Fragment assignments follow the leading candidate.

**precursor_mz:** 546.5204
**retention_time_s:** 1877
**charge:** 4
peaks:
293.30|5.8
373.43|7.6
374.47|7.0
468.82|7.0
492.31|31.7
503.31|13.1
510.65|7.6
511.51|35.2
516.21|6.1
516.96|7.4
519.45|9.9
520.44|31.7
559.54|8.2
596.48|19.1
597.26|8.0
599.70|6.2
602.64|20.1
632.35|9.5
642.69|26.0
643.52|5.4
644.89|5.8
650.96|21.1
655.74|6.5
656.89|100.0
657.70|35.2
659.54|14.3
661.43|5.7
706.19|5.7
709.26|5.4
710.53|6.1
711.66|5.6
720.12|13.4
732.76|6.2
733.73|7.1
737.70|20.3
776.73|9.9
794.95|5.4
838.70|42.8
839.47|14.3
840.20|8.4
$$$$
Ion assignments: 503.31 y4 | 632.35 y5 +E | 373.43 y6²⁺ +L | 659.54 y11²⁺ | 737.70 y13²⁺ +GV | 492.31 y13³⁺ | 794.95 y14²⁺ +D | 838.70 y15²⁺ +S | 559.54 y15³⁺ | 602.64 y16³⁺ +E | 656.89 y17³⁺ +Y | 720.12 b13²⁺ | 776.73 b14²⁺ +L
Candidates, best first: {"SKYESDGVARSEELEEAKR": "99%"}
Molecular formula: C90H147N27O36
Theoretical neutral mass: 2182.0502 Da
Share of listed intensity explained: 48%
Order not fixed by the main ion series: S1-K2, G7-V8, A9-E13, E16-R19

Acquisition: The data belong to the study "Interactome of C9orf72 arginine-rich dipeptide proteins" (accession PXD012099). Organism: Drosophila melanogaster. Recorded for this sample: material: brain (adult neurons); genotype: elavGS-driven polyPR (90-100 repeats) with GSTAP tag; treatment: bait: polyPR; extract: tandem affinity purification (GSTAP). Digestion of the proteins employed trypsin. MS instrument: LTQ Orbitrap Velos | fragmentation: CID. Fragment tolerance: 0.5 m/z.